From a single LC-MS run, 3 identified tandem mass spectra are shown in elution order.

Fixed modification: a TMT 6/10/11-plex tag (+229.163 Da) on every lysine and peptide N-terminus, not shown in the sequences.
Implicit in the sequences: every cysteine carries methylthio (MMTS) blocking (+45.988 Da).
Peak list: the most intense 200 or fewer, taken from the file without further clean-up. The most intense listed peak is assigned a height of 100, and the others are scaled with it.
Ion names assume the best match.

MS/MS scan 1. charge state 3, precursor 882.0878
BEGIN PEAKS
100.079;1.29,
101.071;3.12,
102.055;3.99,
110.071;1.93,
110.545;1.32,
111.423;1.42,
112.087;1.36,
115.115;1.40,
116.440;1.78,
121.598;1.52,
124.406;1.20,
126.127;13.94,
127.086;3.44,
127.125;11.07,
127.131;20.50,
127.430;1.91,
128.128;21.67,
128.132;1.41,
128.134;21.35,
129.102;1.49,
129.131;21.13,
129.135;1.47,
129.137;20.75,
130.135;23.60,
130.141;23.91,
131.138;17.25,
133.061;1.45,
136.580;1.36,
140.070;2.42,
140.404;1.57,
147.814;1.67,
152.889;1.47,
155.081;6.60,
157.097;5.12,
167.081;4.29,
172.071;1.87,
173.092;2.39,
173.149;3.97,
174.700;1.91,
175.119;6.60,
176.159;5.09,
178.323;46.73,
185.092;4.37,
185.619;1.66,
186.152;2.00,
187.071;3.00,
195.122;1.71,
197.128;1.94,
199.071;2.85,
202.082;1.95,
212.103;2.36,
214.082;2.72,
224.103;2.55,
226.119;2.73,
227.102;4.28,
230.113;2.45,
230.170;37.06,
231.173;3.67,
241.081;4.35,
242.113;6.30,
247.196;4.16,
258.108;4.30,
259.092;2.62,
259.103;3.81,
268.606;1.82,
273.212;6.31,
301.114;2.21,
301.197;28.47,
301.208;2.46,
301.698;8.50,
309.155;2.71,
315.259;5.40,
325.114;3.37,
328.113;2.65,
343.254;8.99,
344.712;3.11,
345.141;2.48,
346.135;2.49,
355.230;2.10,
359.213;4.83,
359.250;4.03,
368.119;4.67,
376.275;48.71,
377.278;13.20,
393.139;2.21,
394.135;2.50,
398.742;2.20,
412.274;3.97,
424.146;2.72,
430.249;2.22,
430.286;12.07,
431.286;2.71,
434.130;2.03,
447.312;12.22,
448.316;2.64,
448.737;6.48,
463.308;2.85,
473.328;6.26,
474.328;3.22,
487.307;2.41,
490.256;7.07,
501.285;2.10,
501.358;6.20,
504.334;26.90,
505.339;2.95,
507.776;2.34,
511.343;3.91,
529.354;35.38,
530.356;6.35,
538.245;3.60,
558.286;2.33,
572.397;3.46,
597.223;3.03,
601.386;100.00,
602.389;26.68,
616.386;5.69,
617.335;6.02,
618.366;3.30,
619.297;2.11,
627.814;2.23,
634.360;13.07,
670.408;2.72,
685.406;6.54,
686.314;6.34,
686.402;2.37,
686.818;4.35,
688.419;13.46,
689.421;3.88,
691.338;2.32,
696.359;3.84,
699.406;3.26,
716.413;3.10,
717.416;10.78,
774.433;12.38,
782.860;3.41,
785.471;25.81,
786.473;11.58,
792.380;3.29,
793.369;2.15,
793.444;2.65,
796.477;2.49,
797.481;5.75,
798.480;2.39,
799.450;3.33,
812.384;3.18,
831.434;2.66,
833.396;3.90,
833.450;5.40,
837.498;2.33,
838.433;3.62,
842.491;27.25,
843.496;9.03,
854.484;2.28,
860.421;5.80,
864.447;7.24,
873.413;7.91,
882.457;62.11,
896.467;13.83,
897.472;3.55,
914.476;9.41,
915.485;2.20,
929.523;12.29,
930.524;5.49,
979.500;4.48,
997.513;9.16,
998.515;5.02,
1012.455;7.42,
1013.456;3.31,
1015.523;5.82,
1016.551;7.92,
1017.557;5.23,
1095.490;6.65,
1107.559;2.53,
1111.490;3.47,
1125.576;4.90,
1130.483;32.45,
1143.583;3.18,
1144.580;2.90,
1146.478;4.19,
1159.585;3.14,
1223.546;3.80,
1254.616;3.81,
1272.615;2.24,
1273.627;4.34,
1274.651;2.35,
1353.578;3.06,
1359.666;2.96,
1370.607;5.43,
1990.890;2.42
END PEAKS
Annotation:
| m/z | ion |
|---|---|
| 376.275 | y1 +K |
| 447.312 | y2 +A |
| 504.334 | y3 +G |
| 601.386 | y4 +P |
| 301.197 | y4 2+ |
| 688.419 | y5 +S |
| 344.712 | y5 2+ |
| 785.471 | y6 +P |
| 842.491 | y7 +G |
| 929.523 | y8 +S |
| 1016.551 | y9 +S |
| 1274.651 | y12 +SGN |
| 343.254 | b1 +L |
| 430.286 | b2 +S |
| 529.354 | b3 +V |
| 616.386 | b4 +S |
| 1012.455 | b7 +S(ph)ND |
| 1370.607 | b10 +TQE |
| 359.250 | y1-NH3 |
| 487.307 | y3-NH3 |
| 670.408 | y5-H2O |
| 412.274 | b2-H2O |
| 511.343 | b3-H2O |
| 685.406 | b5-H3PO4 |
| 799.450 | b6-H3PO4 |
| 914.476 | b7-H3PO4 |
| 1015.523 | b8-H3PO4 |
| 1095.490 | b8-H2O |
| 1143.583 | b9-H3PO4 |
| 1223.546 | b9-H2O |
| 1272.615 | b10-H3PO4 |
| 1353.578 | b10-NH3 |
| 1359.666 | b11-H3PO4 |
| 315.259 | a1 |
| 501.358 | a3 |
| 127.086 | int. GP-CO |
| 155.081 | int. GP |
| 157.097 | int. PS-CO |
| 167.081 | int. PS-H2O |
| 172.071 | int. GN |
| 185.092 | int. PS |
| 202.082 | int. NS |
| 212.103 | int. TQ-H2O |
| 224.103 | int. SGP-H2O |
| 226.119 | int. PGA |
| 230.113 | int. TQ |
| 242.113 | int. SGP |
| 258.108 | int. QE |
| 259.103 | int. SGN |
| 345.141 | int. DTQ |
| 346.135 | int. SGNS |
| 101.071 | immonium Q |
| 102.055 | immonium E |
| 230.170 | whole tag |
| 126.127 | reporter ion |
| 127.125 | reporter ion |
| 127.131 | reporter ion |
| 128.128 | reporter ion |
| 128.132 | reporter ion |
| 128.134 | reporter ion |
| 129.131 | reporter ion |
| 129.135 | reporter ion |
| 129.137 | reporter ion |
| 130.135 | reporter ion |
| 130.141 | reporter ion |
| 131.138 | reporter ion |
| 231.173 | whole tag isotope |
| 301.698 | y4 2+ isotope |
| 377.278 | y1 isotope |
| 431.286 | b2 isotope |
| 448.316 | y2 isotope |
| 505.339 | y3 isotope |
| 530.356 | b3 isotope |
| 602.389 | y4 isotope |
| 689.421 | y5 isotope |
| 786.473 | y6 isotope |
| 843.496 | y7 isotope |
| 915.485 | b7-H3PO4 isotope |
| 930.524 | y8 isotope |
| 1013.456 | b7 isotope |
| 1017.557 | y9 isotope |
| 1144.580 | b9-H3PO4 isotope |
ID: LSVSS(ph)NDTQESGNSSGPSPGAK
Confidence in the match: 95%
PTMs: phosphorylation on S5
Error: -0.6 ppm
Intensity explained: 63%
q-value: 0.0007
From protein: Brefeldin A-inhibited guanine nucleotide-exchange protein 1 (Arfgef1, G3X9K3)
Taxon: Mus musculus
Observed mass: 2643.242 Da

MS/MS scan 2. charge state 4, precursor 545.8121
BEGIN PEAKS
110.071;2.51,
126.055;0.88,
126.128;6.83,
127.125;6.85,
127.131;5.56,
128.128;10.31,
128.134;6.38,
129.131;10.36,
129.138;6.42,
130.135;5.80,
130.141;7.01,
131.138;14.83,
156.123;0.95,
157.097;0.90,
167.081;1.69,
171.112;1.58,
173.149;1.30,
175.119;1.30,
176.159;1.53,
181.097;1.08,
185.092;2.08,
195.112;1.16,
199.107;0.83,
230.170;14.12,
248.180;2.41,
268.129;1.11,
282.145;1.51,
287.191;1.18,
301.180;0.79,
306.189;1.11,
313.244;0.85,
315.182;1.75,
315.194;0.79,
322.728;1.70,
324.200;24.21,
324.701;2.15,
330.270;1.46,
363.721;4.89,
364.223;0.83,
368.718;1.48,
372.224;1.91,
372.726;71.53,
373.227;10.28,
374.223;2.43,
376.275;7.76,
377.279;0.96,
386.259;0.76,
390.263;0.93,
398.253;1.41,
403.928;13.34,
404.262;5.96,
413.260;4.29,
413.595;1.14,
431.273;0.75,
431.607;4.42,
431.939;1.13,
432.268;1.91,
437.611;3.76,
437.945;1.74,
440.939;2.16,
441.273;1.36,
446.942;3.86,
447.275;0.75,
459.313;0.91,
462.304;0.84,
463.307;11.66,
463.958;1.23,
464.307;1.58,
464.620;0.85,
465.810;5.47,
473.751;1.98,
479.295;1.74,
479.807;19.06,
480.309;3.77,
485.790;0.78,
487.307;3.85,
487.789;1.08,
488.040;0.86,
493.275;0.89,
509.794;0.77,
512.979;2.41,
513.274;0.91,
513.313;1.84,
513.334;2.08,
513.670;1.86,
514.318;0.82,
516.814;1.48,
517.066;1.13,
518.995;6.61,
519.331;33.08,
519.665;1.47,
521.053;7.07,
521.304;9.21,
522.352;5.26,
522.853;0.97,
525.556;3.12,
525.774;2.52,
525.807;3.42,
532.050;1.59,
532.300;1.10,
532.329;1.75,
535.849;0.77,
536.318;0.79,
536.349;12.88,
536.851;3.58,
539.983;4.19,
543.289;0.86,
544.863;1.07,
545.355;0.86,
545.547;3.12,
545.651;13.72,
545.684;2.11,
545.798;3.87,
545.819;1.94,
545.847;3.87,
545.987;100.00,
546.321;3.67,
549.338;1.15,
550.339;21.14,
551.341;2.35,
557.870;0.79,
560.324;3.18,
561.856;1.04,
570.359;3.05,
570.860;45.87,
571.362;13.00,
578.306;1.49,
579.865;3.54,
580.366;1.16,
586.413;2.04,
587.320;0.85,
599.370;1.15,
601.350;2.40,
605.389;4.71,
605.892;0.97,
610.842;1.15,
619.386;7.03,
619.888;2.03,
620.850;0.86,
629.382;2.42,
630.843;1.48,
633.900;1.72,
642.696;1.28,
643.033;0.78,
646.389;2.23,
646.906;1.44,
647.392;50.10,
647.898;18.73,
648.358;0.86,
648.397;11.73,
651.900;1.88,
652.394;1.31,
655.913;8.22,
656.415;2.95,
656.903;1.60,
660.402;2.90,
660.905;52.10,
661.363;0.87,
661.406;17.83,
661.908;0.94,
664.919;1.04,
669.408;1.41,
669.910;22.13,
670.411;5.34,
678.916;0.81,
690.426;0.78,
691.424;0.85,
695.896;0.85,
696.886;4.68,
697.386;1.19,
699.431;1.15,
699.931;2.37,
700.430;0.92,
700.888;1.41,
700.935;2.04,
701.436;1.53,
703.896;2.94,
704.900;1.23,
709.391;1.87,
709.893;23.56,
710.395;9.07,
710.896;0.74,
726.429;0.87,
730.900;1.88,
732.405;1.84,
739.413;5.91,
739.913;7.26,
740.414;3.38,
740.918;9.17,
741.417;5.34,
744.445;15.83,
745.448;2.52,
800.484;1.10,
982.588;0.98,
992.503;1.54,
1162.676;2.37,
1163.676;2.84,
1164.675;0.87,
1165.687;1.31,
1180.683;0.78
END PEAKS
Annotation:
| m/z | ion |
|---|---|
| 376.275 | y1 +K |
| 463.307 | y2 +S |
| 550.339 | y3 +S |
| 647.392 | y4 +P |
| 324.200 | y4 2+ |
| 744.445 | y5 +P |
| 372.726 | y5 2+ |
| 287.191 | b1 +G |
| 374.223 | b2 +S |
| 487.307 | b3 +L |
| 601.350 | b4 +N |
| 479.807 | b5 2+ +K |
| 536.349 | b6 2+ +L |
| 532.329 | y3-H2O |
| 629.382 | y4-H2O |
| 315.194 | y4-H2O 2+ |
| 726.429 | y5-H2O |
| 363.721 | y5-H2O 2+ |
| 570.860 | b7-H3PO4 2+ |
| 610.842 | b7-H2O 2+ |
| 619.386 | b8-H3PO4 2+ |
| 669.910 | b9-H3PO4 2+ |
| 709.893 | b9-H2O 2+ |
| 459.313 | a3 |
| 157.097 | int. PS-CO |
| 167.081 | int. PS-H2O |
| 171.112 | int. PT-CO |
| 181.097 | int. PT-H2O |
| 185.092 | int. PS |
| 195.112 | int. PP |
| 199.107 | int. PT |
| 282.145 | int. PPS |
| 230.170 | whole tag |
| 126.128 | reporter ion |
| 127.125 | reporter ion |
| 127.131 | reporter ion |
| 128.128 | reporter ion |
| 128.134 | reporter ion |
| 129.131 | reporter ion |
| 129.138 | reporter ion |
| 130.135 | reporter ion |
| 130.141 | reporter ion |
| 131.138 | reporter ion |
| 324.701 | y4 2+ isotope |
| 364.223 | y5-H2O 2+ isotope |
| 373.227 | y5 2+ isotope |
| 377.279 | y1 isotope |
| 464.307 | y2 isotope |
| 480.309 | b5 2+ isotope |
| 536.851 | b6 2+ isotope |
| 551.341 | y3 isotope |
| 571.362 | b7-H3PO4 2+ isotope |
| 619.888 | b8-H3PO4 2+ isotope |
| 648.397 | y4 isotope |
| 670.411 | b9-H3PO4 2+ isotope |
| 710.395 | b9-H2O 2+ isotope |
| 710.896 | b9-H2O 2+ 2nd isotope |
| 745.448 | y5 isotope |
ID: GSLNKLS(ph)PTPPSSK
Confidence in the match: 98%
PTMs: phosphorylation on S7
Error: -1.3 ppm
Intensity explained: 50%
From protein: Nascent polypeptide-associated complex subunit alpha, muscle-specific form (Naca, P70670)
Taxon: Mus musculus
Observed mass: 2179.219 Da

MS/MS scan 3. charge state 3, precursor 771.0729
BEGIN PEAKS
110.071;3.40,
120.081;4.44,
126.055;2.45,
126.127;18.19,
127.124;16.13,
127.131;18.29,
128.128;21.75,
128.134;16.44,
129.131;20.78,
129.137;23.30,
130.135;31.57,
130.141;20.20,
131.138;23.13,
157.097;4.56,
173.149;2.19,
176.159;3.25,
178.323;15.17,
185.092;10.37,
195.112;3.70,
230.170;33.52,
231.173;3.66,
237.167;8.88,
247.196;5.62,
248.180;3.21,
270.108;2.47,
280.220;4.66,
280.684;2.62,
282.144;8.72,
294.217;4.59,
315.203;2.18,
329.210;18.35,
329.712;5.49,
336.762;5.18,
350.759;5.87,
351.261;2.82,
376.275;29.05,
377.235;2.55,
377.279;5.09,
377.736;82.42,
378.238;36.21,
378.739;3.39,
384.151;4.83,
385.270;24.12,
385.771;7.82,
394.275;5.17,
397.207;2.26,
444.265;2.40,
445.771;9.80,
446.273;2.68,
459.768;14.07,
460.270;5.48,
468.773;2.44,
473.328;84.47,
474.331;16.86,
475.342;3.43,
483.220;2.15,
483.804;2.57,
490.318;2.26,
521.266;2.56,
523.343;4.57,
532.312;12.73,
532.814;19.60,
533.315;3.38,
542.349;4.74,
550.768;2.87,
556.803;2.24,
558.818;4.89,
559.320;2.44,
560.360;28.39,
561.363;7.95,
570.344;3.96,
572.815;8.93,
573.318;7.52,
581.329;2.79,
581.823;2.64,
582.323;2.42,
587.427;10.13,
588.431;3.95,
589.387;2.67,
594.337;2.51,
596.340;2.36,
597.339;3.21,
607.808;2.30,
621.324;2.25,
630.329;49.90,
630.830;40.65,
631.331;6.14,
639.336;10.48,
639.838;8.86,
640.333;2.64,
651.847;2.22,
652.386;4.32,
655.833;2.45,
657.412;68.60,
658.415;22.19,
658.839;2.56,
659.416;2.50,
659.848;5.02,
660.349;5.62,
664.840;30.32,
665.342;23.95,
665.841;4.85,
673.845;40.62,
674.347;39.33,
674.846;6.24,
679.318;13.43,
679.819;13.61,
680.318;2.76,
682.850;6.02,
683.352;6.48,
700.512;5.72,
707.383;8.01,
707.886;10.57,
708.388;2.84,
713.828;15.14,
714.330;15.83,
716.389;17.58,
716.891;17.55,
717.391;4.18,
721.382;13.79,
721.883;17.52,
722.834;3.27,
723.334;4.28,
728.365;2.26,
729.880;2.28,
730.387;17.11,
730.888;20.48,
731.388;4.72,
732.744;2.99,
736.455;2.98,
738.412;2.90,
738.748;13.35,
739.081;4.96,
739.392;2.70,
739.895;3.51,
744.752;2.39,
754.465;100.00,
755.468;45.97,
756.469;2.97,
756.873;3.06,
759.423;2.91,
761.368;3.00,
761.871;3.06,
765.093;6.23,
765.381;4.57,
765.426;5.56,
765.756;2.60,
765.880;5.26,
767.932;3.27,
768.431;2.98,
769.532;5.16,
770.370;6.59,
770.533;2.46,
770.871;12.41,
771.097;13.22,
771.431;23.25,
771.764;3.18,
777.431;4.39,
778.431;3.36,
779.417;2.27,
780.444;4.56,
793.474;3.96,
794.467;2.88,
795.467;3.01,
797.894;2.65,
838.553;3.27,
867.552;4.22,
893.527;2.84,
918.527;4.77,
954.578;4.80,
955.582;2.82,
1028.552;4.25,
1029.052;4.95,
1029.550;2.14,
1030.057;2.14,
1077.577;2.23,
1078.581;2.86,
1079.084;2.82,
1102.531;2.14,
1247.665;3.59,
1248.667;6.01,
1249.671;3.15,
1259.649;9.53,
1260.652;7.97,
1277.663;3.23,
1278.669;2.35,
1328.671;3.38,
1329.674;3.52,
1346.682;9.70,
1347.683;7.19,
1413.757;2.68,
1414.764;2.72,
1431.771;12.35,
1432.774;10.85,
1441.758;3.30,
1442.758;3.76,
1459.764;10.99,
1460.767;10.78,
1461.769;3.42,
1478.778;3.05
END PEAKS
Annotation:
| m/z | ion |
|---|---|
| 376.275 | y1 +K |
| 473.328 | y2 +P |
| 237.167 | y2 2+ |
| 560.360 | y3 +S |
| 280.684 | y3 2+ |
| 657.412 | y4 +P |
| 329.210 | y4 2+ |
| 754.465 | y5 +P |
| 377.736 | y5 2+ |
| 867.552 | y6 +L |
| 954.578 | y7 +S |
| 587.427 | b1 +K |
| 294.217 | b1 2+ |
| 700.512 | b2 +L |
| 350.759 | b2 2+ |
| 679.318 | b7 2+ |
| 722.834 | b8 2+ +S |
| 542.349 | y3-H2O |
| 736.455 | y5-H2O |
| 385.270 | b3-H3PO4 2+ |
| 918.527 | b4-H3PO4 |
| 459.768 | b4-H3PO4 2+ |
| 572.815 | b6-H3PO4 2+ |
| 1259.649 | b7-H3PO4 |
| 630.329 | b7-H3PO4 2+ |
| 1346.682 | b8-H3PO4 |
| 673.845 | b8-H3PO4 2+ |
| 713.828 | b8-H2O 2+ |
| 1459.764 | b9-H3PO4 |
| 730.387 | b9-H3PO4 2+ |
| 738.412 | prec-H3PO4 3+ |
| 157.097 | int. PS-CO |
| 185.092 | int. PS |
| 195.112 | int. PP |
| 282.144 | int. PPS |
| 230.170 | whole tag |
| 126.127 | reporter ion |
| 127.124 | reporter ion |
| 127.131 | reporter ion |
| 128.128 | reporter ion |
| 128.134 | reporter ion |
| 129.131 | reporter ion |
| 129.137 | reporter ion |
| 130.135 | reporter ion |
| 130.141 | reporter ion |
| 131.138 | reporter ion |
| 231.173 | whole tag isotope |
| 329.712 | y4 2+ isotope |
| 351.261 | b2 2+ isotope |
| 377.279 | y1 isotope |
| 378.238 | y5 2+ isotope |
| 378.739 | y5 2+ 2nd isotope |
| 385.771 | b3-H3PO4 2+ isotope |
| 460.270 | b4-H3PO4 2+ isotope |
| 474.331 | y2 isotope |
| 561.363 | y3 isotope |
| 573.318 | b6-H3PO4 2+ isotope |
| 588.431 | b1 isotope |
| 630.830 | b7-H3PO4 2+ isotope |
| 631.331 | b7-H3PO4 2+ 2nd isotope |
| 658.415 | y4 isotope |
| 659.416 | y4 2nd isotope |
| 674.347 | b8-H3PO4 2+ isotope |
| 674.846 | b8-H3PO4 2+ 2nd isotope |
| 679.819 | b7 2+ isotope |
| 680.318 | b7 2+ 2nd isotope |
| 714.330 | b8-H2O 2+ isotope |
| 723.334 | b8 2+ isotope |
| 730.888 | b9-H3PO4 2+ isotope |
| 731.388 | b9-H3PO4 2+ 2nd isotope |
| 755.468 | y5 isotope |
| 756.469 | y5 2nd isotope |
| 955.582 | y7 isotope |
| 1260.652 | b7-H3PO4 isotope |
| 1347.683 | b8-H3PO4 isotope |
| 1460.767 | b9-H3PO4 isotope |
| 1461.769 | b9-H3PO4 2nd isotope |
ID: KLS(ph)CPEDSLPPSPK
Confidence in the match: 99%
PTMs: phosphorylation on S3
Error: -0.2 ppm
Intensity explained: 67%
From protein: Transforming, acidic coiled-coil containing protein 2 (Tacc2, E9Q8T1)
Taxon: Mus musculus
Observed mass: 2310.197 Da

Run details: The sample material stems from Mus musculus. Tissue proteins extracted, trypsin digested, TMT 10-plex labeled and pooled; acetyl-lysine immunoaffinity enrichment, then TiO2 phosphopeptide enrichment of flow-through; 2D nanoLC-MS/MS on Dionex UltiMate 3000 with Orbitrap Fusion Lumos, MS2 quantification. Sample details: strain: C57BL/6J; material: quadriceps muscle; extract: TiO2 phosphopeptide enrichment (acetyl-lysine flow-through); sex: female; mixed groups: young, aged, aged + Corylin, pooled reference. Protein cleavage by trypsin. These spectra were measured on Orbitrap Fusion Lumos.